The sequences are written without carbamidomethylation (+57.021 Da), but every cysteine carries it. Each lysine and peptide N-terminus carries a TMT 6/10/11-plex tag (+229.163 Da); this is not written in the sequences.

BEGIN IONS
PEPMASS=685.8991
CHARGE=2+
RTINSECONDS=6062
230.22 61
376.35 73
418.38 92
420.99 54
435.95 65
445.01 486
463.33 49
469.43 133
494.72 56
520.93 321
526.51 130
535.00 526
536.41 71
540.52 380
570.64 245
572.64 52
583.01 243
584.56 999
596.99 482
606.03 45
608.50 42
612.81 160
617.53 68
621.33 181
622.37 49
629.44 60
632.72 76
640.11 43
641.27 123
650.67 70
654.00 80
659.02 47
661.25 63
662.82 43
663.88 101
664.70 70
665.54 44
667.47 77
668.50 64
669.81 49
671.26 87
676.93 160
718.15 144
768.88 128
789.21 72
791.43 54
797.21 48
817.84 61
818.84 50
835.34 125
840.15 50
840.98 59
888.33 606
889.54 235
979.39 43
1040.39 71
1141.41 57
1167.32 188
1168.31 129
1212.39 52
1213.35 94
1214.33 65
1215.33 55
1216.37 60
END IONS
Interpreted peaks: y6^2+ = 520.93; y4 = 536.41; p-18^2+ = 676.93; b3 = 835.34
Rank 1: TM(ox)KDFVR [leaning]
Precursor neutral mass: 1369.784 Da

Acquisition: The sample is from Homo sapiens. Sample details: run type: fraction series; material: hiPSC-derived pancreatic endocrine cells and adult pancreatic islets (mixed in TMT pool); extract: basic pH reversed-phase peptide fraction. The digestion used trypsin. Instrument: Orbitrap Fusion (fragmentation by CID). Low-resolution MS/MS; allow 0.5 m/z on fragment masses.